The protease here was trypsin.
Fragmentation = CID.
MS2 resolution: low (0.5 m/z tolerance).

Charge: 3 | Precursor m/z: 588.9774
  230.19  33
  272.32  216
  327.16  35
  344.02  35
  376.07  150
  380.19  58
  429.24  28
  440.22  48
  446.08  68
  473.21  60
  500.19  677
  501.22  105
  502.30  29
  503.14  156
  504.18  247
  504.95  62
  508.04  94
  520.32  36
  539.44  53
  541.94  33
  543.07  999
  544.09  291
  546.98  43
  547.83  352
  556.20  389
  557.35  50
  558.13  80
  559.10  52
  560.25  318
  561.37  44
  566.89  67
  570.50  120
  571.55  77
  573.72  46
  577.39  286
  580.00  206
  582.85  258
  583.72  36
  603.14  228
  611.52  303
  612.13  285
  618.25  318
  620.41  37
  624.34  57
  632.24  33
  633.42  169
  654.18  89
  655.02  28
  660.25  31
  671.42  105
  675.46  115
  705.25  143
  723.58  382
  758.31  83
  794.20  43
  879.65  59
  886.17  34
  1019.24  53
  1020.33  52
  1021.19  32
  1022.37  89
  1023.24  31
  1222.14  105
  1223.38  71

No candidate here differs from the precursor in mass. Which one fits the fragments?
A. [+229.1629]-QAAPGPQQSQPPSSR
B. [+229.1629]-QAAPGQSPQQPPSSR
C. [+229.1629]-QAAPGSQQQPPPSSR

A, i.e. [+229.1629]-QAAPGPQQSQPPSSR. Matched fragment ions of the b and y series: 14 for A, 10 for B and 9 for C.

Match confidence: almost certain, 99%
Peaks accounted for: 543.07 y5, 500.19 b3, 556.20 y10^2, 547.83 b9^2, 611.52 b10^2, 544.09 y5+i, 582.85 precursor-H2O^3, 504.18 b8^2, 603.14 b10-H2O^2 or b10-NH3^2, 272.32 y5^2, 633.42 y12^2, 376.07 b6^2, 671.42 y6, 501.22 b3+i, 508.04 y9^2, 654.18 b5 or y6-NH3, 758.31 y7, 446.08 y4, 440.22 b7^2, 886.17 y8, 429.24 b2